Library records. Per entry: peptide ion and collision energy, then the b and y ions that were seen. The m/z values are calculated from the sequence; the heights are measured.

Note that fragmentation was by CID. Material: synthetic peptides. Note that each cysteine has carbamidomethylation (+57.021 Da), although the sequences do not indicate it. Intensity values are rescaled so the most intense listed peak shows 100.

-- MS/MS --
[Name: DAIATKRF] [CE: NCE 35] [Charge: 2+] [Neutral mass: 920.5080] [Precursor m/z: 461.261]
|Peak m/z|Relative|Annotation|
|---:|---:|---:|
|166.086|2|y1|
|187.071|14|b2|
|276.169|2|y4(2+)|
|300.155|22|b3|
|311.687|14|y5(2+)|
|322.187|7|y2|
|368.229|67|y6(2+)|
|371.193|6|b4|
|378.722|17|b7(2+)|
|403.748|56|y7(2+)|
|450.282|12|y3|
|472.240|1|b5|
|551.330|40|y4|
|622.367|100|y5|
|735.451|9|y6|
|756.436|2|b7|

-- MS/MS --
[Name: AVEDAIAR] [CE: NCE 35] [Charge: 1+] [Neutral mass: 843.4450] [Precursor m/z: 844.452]
|Peak m/z|Relative|Annotation|
|---:|---:|---:|
|300.155|2|b3|
|359.240|2|y3|
|415.182|3|b4|
|430.277|100|y4|
|486.219|14|b5|
|545.304|39|y5|
|599.304|7|b6|
|670.341|2|b7|
|674.347|2|y6|
|773.415|2|y7|

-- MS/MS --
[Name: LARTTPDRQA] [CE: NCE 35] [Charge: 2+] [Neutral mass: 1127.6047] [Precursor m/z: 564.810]
|Peak m/z|Relative|Annotation|
|---:|---:|---:|
|185.128|6|b2|
|341.230|18|b3|
|374.215|100|y3|
|442.277|24|b4|
|456.257|35|b8(2+)|
|489.242|10|y4|
|508.268|9|y9(2+)|
|520.286|13|b9(2+)|
|543.325|81|b5|
|586.294|22|y5|
|687.342|17|y6|
|755.405|95|b7|
|788.390|36|y7|
|911.506|5|b8|

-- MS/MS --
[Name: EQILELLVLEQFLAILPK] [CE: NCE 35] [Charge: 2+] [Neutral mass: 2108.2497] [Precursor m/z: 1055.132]
|Peak m/z|Relative|Annotation|
|---:|---:|---:|
|357.250|35|y3|
|470.334|8|y4|
|541.371|16|y5|
|613.319|2|b5|
|654.455|3|y6|
|726.403|2|b6|
|801.523|7|y7|
|839.487|3|b7|
|870.039|1|y15(2+)|
|926.582|2|y16(2+)|
|929.582|10|y8|
|938.556|14|b8|
|990.611|2|y17(2+)|
|1171.708|16|y10|
|1180.682|8|b10|
|1270.777|10|y11|
|1308.741|3|b11|
|1383.861|3|y12|
|1455.809|7|b12|
|1496.945|3|y13|
|1568.893|20|b13|
|1639.931|22|b14|
|1753.015|100|b15|
|1866.099|22|b16|

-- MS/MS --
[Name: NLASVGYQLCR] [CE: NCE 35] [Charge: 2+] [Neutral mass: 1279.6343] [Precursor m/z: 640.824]
|Peak m/z|Relative|Annotation|
|---:|---:|---:|
|228.134|17|b2|
|299.171|18|b3|
|335.150|16|y2|
|386.203|9|b4|
|448.234|16|y3|
|485.272|9|b5|
|527.261|12|y9(2+)|
|542.293|5|b6|
|576.292|17|y4|
|583.803|3|y10(2+)|
|705.357|5|b7|
|739.356|24|y5|
|796.377|100|y6|
|833.415|6|b8|
|895.445|26|y7|
|946.499|11|b9|
|982.477|54|y8|
|1053.515|44|y9|
|1106.530|6|b10|

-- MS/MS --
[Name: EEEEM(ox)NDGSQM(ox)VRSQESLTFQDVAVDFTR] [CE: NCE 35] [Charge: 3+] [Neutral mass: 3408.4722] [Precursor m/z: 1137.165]
|Peak m/z|Relative|Annotation|
|---:|---:|---:|
|388.135|3|b3|
|423.235|20|y3|
|517.178|2|b4|
|525.764|3|y9(2+)|
|538.262|42|y4|
|599.299|1|y10(2+)|
|637.330|28|y5|
|649.822|1|y11(2+)|
|664.213|2|b5|
|708.367|67|y6|
|749.880|2|y13(2+)|
|778.256|5|b6|
|784.304|5|b13(2+)|
|807.436|31|y7|
|814.402|4|y14(2+)|
|827.820|3|b14(2+)|
|878.431|7|y15(2+)|
|891.849|5|b15(2+)|
|893.283|10|b7|
|921.947|10|y16(2+)|
|922.463|55|y8|
|950.304|6|b8|
|956.370|21|b16(2+)|
|999.998|84|y17(2+)|
|1037.336|8|b9|
|1049.532|19|y18(2+)|
|1050.521|91|y9|
|1056.428|28|b18(2+)|
|1106.952|47|b19(2+)|
|1123.050|17|y19(2+)|
|1165.395|3|b10|
|1180.486|17|b20(2+)|
|1187.079|20|y20(2+)|
|1197.590|79|y10|
|1230.595|16|y21(2+)|
|1244.516|12|b21(2+)|
|1259.106|55|y22(2+)|
|1298.638|100|y11|
|1302.029|25|b22(2+)|
|1312.430|6|b11|
|1316.619|28|y23(2+)|
|1351.563|34|b23(2+)|
|1373.641|27|y24(2+)|
|1387.082|7|b24(2+)|
|1411.499|28|b12|
|1436.616|25|b25(2+)|
|1447.158|26|y25(2+)|
|1494.130|14|b26(2+)|
|1498.754|27|y13|
|1511.679|16|y26(2+)|
|1567.600|16|b13|
|1576.201|6|y27(2+)|
|1618.188|4|b28(2+)|
|1627.796|14|y14|
|1654.632|4|b14|
|1782.691|2|b15|
|1842.887|3|y16|
|1911.733|2|b16|

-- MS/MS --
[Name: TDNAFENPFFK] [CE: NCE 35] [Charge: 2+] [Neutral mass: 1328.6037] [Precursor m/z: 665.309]
|Peak m/z|Relative|Annotation|
|---:|---:|---:|
|217.082|8|b2|
|294.181|10|y2|
|331.125|14|b3|
|402.162|40|b4|
|441.250|3|y3|
|500.250|1|y8(2+)|
|538.302|59|y4|
|549.230|29|b5|
|557.272|35|y9(2+)|
|614.785|3|y10(2+)|
|652.345|54|y5|
|678.273|10|b6|
|781.388|85|y6|
|792.316|14|b7|
|928.456|100|y7|
|999.493|21|y8|
|1036.437|6|b9|
|1113.536|21|y9|
|1183.505|13|b10|